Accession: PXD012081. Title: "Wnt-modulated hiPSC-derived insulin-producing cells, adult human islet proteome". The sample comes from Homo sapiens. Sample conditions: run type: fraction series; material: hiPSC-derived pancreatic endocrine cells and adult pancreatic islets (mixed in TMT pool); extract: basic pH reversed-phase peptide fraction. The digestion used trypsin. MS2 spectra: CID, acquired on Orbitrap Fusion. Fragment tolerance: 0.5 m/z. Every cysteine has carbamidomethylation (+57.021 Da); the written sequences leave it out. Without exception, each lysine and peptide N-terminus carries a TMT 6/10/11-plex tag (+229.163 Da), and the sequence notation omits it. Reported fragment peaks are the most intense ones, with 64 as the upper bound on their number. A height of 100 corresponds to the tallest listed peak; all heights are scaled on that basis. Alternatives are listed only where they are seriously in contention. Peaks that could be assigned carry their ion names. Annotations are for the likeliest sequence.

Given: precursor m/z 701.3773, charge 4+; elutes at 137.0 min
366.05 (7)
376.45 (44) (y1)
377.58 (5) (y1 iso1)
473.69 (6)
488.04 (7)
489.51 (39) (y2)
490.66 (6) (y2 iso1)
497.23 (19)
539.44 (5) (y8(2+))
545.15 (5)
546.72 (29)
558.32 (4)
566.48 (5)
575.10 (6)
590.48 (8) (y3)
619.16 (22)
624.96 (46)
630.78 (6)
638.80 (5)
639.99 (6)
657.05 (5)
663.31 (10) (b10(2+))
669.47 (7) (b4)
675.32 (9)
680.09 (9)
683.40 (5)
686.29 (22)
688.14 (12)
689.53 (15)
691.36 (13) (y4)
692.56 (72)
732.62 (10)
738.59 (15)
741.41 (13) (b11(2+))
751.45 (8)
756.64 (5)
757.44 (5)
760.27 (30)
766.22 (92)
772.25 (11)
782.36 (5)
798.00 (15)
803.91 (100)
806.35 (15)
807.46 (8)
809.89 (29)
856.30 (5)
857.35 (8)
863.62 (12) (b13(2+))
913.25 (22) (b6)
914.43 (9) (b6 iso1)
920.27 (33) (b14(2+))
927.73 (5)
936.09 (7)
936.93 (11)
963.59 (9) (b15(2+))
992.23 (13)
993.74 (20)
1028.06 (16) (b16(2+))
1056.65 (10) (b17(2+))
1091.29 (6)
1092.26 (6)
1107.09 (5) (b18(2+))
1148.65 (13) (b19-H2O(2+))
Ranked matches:
- VPNEEDPSLDRPFISEGTTLK | 0.99
Calculated monoisotopic mass: 2801.4853 Da; Precursor mass error: -1.8 ppm; Explained intensity: 27%; Cleavages seen: 12 of 20; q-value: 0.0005; From protein: TGF-beta receptor type-1 (TGFBR1, P36897); Protein's organism: Homo sapiens; Measured neutral mass: 2801.480 Da